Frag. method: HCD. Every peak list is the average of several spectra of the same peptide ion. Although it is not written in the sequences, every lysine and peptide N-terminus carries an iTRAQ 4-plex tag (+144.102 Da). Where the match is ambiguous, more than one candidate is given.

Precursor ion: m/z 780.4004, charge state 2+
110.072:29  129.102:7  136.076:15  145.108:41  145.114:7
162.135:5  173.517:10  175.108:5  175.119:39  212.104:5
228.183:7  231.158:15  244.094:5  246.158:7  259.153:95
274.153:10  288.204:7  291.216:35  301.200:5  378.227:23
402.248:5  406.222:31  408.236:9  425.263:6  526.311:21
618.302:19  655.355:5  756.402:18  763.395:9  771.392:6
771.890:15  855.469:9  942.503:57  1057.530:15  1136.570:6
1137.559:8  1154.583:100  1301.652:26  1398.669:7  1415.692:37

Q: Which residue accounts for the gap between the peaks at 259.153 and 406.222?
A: The difference is 147.069, which corresponds to phenylalanine (F), residue mass 147.068.

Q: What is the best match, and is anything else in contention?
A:
1. NFPDSVTETHLR	0.99

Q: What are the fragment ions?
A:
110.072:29 [imm. H]  129.102:7 [n/a]  136.076:15 [n/a]  145.108:41 [intact tag]  145.114:7 [n/a]
162.135:5 [n/a]  173.517:10 [n/a]  175.108:5 [n/a]  175.119:39 [y1]  212.104:5 [n/a]
228.183:7 [n/a]  231.158:15 [a1]  244.094:5 [n/a]  246.158:7 [n/a]  259.153:95 [b1]
274.153:10 [n/a]  288.204:7 [y2]  291.216:35 [n/a]  301.200:5 [n/a]  378.227:23 [a2]
402.248:5 [n/a]  406.222:31 [b2]  408.236:9 [y3-NH3]  425.263:6 [y3]  526.311:21 [y4]
618.302:19 [b4]  655.355:5 [y5]  756.402:18 [y6]  763.395:9 [n/a]  771.392:6 [prec-H2O^2+]
771.890:15 [prec-NH3^2+]  855.469:9 [y7]  942.503:57 [y8]  1057.530:15 [y9]  1136.570:6 [y10-H2O]
1137.559:8 [y10-NH3]  1154.583:100 [y10]  1301.652:26 [y11]  1398.669:7 [n/a]  1415.692:37 [n/a]

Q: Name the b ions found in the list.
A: b1, b2 and b4.

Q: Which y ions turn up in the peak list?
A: y1, y2, y3, y4, y5, y6, y7, y8, y9, y10 and y11.

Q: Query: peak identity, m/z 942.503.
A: At m/z 942.503: y8, corresponding to the last 8 residues (SVTETHLR), charge 1+.